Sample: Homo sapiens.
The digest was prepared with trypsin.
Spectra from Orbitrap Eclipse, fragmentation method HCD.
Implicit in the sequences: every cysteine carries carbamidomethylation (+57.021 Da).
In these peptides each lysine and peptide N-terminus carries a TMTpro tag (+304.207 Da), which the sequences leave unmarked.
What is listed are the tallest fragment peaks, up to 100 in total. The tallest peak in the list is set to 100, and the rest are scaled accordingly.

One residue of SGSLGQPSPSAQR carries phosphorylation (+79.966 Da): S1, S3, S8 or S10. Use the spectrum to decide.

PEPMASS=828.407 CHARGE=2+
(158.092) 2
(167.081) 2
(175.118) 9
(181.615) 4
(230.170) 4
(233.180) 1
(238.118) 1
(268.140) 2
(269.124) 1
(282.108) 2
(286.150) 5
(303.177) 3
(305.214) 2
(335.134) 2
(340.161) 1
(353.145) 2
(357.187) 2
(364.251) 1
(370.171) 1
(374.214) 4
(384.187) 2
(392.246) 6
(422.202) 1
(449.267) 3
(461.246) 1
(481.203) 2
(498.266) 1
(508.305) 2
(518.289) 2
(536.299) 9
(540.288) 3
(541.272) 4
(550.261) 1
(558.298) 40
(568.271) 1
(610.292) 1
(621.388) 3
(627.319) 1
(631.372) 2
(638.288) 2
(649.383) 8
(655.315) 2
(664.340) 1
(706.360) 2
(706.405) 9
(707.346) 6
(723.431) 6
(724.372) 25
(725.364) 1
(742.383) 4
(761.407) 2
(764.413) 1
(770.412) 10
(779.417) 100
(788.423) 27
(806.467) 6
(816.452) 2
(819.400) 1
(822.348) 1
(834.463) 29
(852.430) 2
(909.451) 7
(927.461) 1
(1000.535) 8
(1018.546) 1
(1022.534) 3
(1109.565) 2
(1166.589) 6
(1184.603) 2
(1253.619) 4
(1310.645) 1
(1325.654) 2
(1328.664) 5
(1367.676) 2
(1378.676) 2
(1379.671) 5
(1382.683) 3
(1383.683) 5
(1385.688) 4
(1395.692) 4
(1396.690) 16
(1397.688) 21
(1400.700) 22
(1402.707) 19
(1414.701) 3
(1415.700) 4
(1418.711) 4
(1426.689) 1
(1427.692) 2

Fits S8, not S10: y4 at 461.246 and y5 at 558.298. Checked against b3 at 536.299, b5 at 706.405 and b6 at 834.463: S8 fits, no fit for S3. The site that agrees with b3 at 536.299, b5 at 706.405 and b6 at 834.463 is S8 and not S1. The location is S8: SGSLGQPS[Phospho]PSAQR.

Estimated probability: 99%
Interpreted peaks: 158.092 (y1-NH3), 175.118 (y1), 286.150 (y2-NH3), 303.177 (y2), 305.214 (whole tag), 357.187 (y3-NH3), 364.251 (a1), 374.214 (y3), 384.187 (PSAQ internal), 392.246 (b1), 449.267 (b2), 461.246 (y4), 508.305 (a3), 518.289 (b3-H2O), 536.299 (b3), 540.288 (y5-H2O), 541.272 (y5-NH3), 558.298 (y5), 621.388 (a4), 627.319 (y6-H3PO4), 631.372 (b4-H2O), 649.383 (b4), 706.405 (b5), 724.372 (y7-H3PO4), 779.417 (prec-H3PO4++), 806.467 (a6), 816.452 (b6-H2O), 819.400 (prec-H2O++), 822.348 (y7), 834.463 (b6), 852.430 (y8-H3PO4), 909.451 (y9-H3PO4), 1000.535 (b8-H3PO4), 1022.534 (y10-H3PO4), 1109.565 (y11-H3PO4), 1166.589 (y12-H3PO4)